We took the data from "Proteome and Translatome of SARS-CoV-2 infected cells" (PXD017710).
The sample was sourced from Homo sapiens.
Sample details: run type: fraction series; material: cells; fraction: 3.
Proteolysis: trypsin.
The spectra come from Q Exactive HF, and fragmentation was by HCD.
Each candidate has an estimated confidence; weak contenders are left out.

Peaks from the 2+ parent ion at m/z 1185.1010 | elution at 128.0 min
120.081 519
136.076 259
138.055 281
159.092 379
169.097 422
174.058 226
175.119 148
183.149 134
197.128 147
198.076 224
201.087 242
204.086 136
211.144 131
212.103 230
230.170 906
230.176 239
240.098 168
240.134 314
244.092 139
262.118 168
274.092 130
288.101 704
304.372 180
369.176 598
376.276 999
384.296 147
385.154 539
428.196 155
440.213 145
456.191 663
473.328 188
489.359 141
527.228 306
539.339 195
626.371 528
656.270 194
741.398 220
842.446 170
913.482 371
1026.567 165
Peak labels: 376.28 [y1], 539.34 [y2], 626.37 [y3], 741.40 [y4], 842.45 [y5], 913.48 [y6], 1026.57 [y7], 174.06 [b1], 288.10 [b2], 385.15 [b3], 456.19 [b4], 527.23 [b5], 656.27 [b6], 428.20 [a4], 169.10 [int(PA)], 201.09 [int(AE)], 212.10 [int(NP)], 240.13 [int(PAA)], 262.12 [int(FN)], 369.18 [int(PAAE)], 440.21 [int(PAAEA)], 120.08 [imm(F)], 136.08 [imm(Y)], 230.17 [cleaved tag]
Hits:
1) [Acetyl]-MNPAAEAEFNILLATDSYK[TMT6plex] (secure, 99%)
Mods: acetylation on the N-terminus and a TMT 6/10/11-plex tag on K19; Molecular formula: C103[13C]4H166N23[15N]O34S; Mass error: +2.1 ppm; Explained intensity: 76%; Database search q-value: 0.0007; Neutral mass: 2368.187 Da; Order not shown by the fragments: A7-L12